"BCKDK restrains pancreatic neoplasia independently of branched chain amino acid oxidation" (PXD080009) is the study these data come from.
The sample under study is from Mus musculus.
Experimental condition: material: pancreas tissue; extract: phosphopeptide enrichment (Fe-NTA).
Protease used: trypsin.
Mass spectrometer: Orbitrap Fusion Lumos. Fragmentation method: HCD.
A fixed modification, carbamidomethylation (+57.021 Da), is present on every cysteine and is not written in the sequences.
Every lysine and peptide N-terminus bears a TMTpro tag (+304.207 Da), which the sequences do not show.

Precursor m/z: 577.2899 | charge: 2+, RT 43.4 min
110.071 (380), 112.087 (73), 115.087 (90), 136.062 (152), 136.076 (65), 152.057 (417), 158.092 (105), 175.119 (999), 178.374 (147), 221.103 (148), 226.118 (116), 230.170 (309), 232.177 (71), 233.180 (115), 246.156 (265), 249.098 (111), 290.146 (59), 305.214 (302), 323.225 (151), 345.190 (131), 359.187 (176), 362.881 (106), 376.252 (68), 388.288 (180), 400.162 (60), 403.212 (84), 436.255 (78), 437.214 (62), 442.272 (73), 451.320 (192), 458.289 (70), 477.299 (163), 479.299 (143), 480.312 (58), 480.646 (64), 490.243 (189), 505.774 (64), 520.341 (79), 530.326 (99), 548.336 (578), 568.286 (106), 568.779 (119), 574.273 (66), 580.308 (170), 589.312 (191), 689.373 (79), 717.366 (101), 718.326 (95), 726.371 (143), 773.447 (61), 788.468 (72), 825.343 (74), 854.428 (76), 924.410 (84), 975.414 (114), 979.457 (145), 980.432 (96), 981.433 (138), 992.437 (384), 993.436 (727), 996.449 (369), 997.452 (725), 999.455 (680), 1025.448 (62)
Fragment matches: y1 175.119, y2 290.146, y3 437.214, y4 574.273, y6 718.326, b1 436.255, b3 580.308, b4 717.366, b4^2 359.187, b6 979.457, y1-NH3 158.092, a4 689.373, precursor-H2O^2 568.286, precursor-NH3^2 568.779, internal-HFD 400.162, imm H 110.071, imm R-NH3 112.087, cleaved tag 305.214
Top hit: MGSHFDR (high, 95%)
PTMs: only the fixed ones | Chemical formula: C43[13C]7H77N13[15N]2O14S | Theoretical neutral mass: 1152.5671 Da | Precursor error: -1.6 ppm | Backbone bonds with an ion: 5 of 6 | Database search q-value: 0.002 | Organism: Mus musculus | Neutral mass: 1152.565 Da | Cleavage: one end was not made by the enzyme | Order not fixed by the main ion series: G2-S3